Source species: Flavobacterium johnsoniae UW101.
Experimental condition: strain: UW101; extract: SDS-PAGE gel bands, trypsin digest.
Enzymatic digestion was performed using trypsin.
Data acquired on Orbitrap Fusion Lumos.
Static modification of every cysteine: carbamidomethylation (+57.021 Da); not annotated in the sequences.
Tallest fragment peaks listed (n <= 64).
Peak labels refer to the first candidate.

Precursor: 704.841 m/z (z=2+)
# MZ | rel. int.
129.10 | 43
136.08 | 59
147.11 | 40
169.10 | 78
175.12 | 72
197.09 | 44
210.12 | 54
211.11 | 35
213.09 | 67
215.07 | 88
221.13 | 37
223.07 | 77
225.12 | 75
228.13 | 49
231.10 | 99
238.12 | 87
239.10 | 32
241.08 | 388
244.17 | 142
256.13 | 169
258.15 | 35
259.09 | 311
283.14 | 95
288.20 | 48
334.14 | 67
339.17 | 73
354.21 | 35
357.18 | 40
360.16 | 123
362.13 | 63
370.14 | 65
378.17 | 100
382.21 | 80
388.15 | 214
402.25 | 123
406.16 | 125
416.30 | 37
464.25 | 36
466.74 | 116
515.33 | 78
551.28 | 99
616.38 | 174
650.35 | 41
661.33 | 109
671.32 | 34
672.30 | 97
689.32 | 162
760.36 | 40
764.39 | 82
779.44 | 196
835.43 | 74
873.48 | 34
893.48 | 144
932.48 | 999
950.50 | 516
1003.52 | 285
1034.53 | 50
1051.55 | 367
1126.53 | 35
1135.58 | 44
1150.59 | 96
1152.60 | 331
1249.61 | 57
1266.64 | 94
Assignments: 147.11 [y1 +K], 244.17 [y2 +P], 464.25 [y4 +GY], 551.28 [y5 +S], 650.35 [y6 +V], 764.39 [y7 +N], 835.43 [y8 +A], 932.48 [y9 +P], 466.74 [y9++], 1003.52 [y10 +A], 1150.59 [y11 +F], 259.09 [b2 +[Acetyl]-DT], 406.16 [b3 +F], 129.10 [y1-H2O], 241.08 [b2-H2O], 388.15 [b3-H2O], 231.10 [a2], 378.17 [a3], 169.10 [int. AP], 283.14 [int. PAN], 382.21 [int. PANV], 136.08 [imm Y]
Interpretation: [Acetyl]-DTFAPANVSGYPK (moderate, 75%)
Neutral mass: 1407.667 Da